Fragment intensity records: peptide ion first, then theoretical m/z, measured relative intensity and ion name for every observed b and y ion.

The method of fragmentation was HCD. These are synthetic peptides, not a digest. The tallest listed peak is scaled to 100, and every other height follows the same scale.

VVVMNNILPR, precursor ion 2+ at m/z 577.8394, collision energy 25
175.119	5	y1
199.144	88	b2
272.172	53	y2
298.213	32	b3
363.716	2	y6^2
385.256	32	y3
429.237	5	y7^2
478.771	28	y8^2
498.340	9	y4
528.305	4	y9^2
543.296	2	b5
612.383	15	y5
657.339	3	b6
726.426	49	y6
770.423	7	b7
857.466	67	y7
883.507	3	b8
956.535	100	y8
1055.603	4	y9

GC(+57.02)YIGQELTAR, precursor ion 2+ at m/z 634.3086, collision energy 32
175.119	5	y1
218.059	49	b2
246.156	3	y2
347.204	6	y3
381.123	25	b3
460.288	8	y4
494.207	1	b4
589.330	10	y5
717.389	10	y6
774.410	100	y7
887.495	39	y8
1050.558	28	y9

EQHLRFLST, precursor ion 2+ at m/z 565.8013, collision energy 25
120.066	16	y1
207.098	36	y2
258.108	17	b2
320.182	2	y3
332.680	3	b5^2
395.167	27	b3
406.214	20	b6^2
437.251	100	y7^2
462.756	60	b7^2
467.250	5	y4
501.280	9	y8^2
506.272	76	b8^2
508.251	9	b4
623.351	48	y5
664.353	13	b5
736.435	50	y6
811.421	14	b6
873.494	81	y7
924.505	32	b7
1011.537	8	b8

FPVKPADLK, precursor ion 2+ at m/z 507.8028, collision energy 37
147.113	50	y1
245.128	40	b2
260.197	88	y2
336.208	3	y6^2
344.197	14	b3
375.224	8	y3
378.208	1	b7^2
385.742	2	y7^2
434.269	43	y8^2
446.261	4	y4
472.292	11	b4
543.314	100	y5
671.409	49	y6
755.409	19	b7
770.477	29	y7
867.530	13	y8

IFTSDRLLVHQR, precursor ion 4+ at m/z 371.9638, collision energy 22
175.119	2	y1
220.622	7	y3^2
261.160	5	b2
270.156	3	y4^2
303.178	5	y2
307.863	1	y7^3
375.216	3	y9^3
408.898	89	y10^3
440.236	13	y3
457.921	100	y11^3
461.291	5	y7^2
518.804	6	y8^2
539.305	7	y4
562.320	60	y9^2
612.844	43	y10^2
686.378	4	y11^2
720.367	2	b6
833.452	2	b7

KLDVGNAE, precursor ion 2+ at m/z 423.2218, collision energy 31
148.060	100	y1
219.098	32	y2
242.186	7	b2
257.155	4	b5^2
314.177	2	b6^2
357.213	26	b3
390.162	2	y4
456.282	37	b4
513.303	22	b5
627.346	32	b6
698.383	15	b7

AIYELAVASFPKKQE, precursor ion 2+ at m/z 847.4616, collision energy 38
148.060	3	y1
185.128	49	b2
276.119	9	y2
348.192	40	b3
404.214	48	y3
467.753	2	y8^2
477.234	54	b4
517.287	1	y9^2
532.309	12	y4
590.318	9	b5
629.362	100	y5
661.356	10	b6
760.424	2	b7
776.430	14	y6
863.462	10	y7
934.499	16	y8
1033.568	11	y9
1104.605	13	y10
1217.689	5	y11
1346.731	3	y12
1509.795	2	y13

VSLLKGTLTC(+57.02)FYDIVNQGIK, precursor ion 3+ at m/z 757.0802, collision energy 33
147.113	15	y1
159.113	11	y3^2
187.108	15	b2
260.197	4	y2
300.192	12	b3
317.218	23	y3
413.276	10	b4
445.277	16	y4
457.289	3	b9^2
525.285	3	y9^2
537.305	4	b10^2
541.371	5	b5
559.320	56	y5
598.392	3	b6
658.388	87	y6
699.440	9	b7
749.884	1	b13^2
771.472	47	y7
812.524	18	b8
886.499	100	y8
913.572	15	b9
928.982	4	y16^2
985.524	3	y17^2
1042.066	1	y18^2
1049.563	58	y9
1073.602	21	b10
1085.583	4	y19^2
1196.631	16	y10
1220.671	10	b11
1356.662	4	y11
1498.761	5	b13

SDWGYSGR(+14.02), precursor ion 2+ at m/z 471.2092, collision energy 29
189.135	3	y1
203.066	11	b2
246.156	5	y2
333.188	24	y3
370.180	6	y6^2
389.146	3	b3
446.167	6	b4
496.251	29	y4
553.273	100	y5
739.352	34	y6
854.379	2	y7

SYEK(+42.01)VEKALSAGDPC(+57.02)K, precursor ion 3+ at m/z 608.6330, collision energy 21
147.113	3	y1
251.103	11	b2
367.661	16	y7^2
404.196	25	y3
424.203	13	y8^2
453.732	15	b7^2
489.251	47	b8^2
523.769	10	y10^2
545.793	20	b9^2
550.251	5	b4
576.245	56	y5
588.290	5	y11^2
589.309	24	b10^2
624.827	4	b11^2
637.824	11	y12^2
647.282	35	y6
653.338	4	b12^2
710.851	10	b13^2
722.877	18	y13^2
734.314	100	y7
778.362	15	b6
787.398	44	y14^2
847.398	11	y8
906.457	3	b7
918.435	5	y9
977.494	56	b8
1090.578	16	b9

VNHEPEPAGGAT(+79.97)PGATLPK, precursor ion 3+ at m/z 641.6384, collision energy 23
147.113	7	y1
244.166	17	y2
342.208	22	y7^2
357.250	5	y3
402.188	13	b7^2
432.715	6	y8^2
437.706	20	b8^2
466.217	7	b9^2
468.234	7	y9^2
480.220	15	b4
494.728	14	b10^2
496.744	14	y10^2
525.255	23	y11^2
530.246	11	b11^2
609.300	100	y13^2
620.753	9	b12^2
683.409	41	y7
706.315	32	b6
840.375	12	b17^2
864.423	9	y8
874.405	20	b8
931.427	10	b9
988.448	8	b10
992.481	7	y10
1049.503	23	y11
1059.485	7	b11

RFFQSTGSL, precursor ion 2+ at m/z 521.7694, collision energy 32
132.102	100	y1
219.134	45	y2
276.155	14	y3
290.156	12	b4^2
304.177	7	b2
451.245	19	b3
579.304	60	b4
666.336	36	b5
767.383	39	b6
824.405	79	b7
911.437	51	b8

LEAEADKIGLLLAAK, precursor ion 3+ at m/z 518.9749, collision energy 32
147.113	15	y1
218.150	12	y2
243.134	5	b2
258.181	2	y5^2
289.187	20	y3
314.723	2	y6^2
379.190	1	b7^2
399.776	2	y8^2
402.271	29	y4
464.243	2	b9^2
515.355	37	y5
628.439	15	y6
629.278	2	b6
656.895	2	y13^2
685.461	81	y7
757.373	100	b7
798.545	8	y8
870.457	5	b8
927.478	20	b9
1040.562	9	b10
1153.646	2	b11

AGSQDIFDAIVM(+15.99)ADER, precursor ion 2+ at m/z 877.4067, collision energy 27
129.066	3	b2
175.119	5	y1
216.098	9	b3
304.162	23	y2
344.156	8	b4
419.188	9	y3
459.183	37	b5
490.226	16	y4
572.267	23	b6
637.261	33	y5
719.336	10	b7
736.329	59	y6
769.861	2	y13^2
813.377	2	y14^2
834.363	8	b8
849.413	30	y7
905.400	11	b9
920.451	33	y8
1018.484	9	b10
1035.478	49	y9
1117.552	4	b11
1182.546	100	y10
1264.588	2	b12
1295.630	18	y11
1410.657	18	y12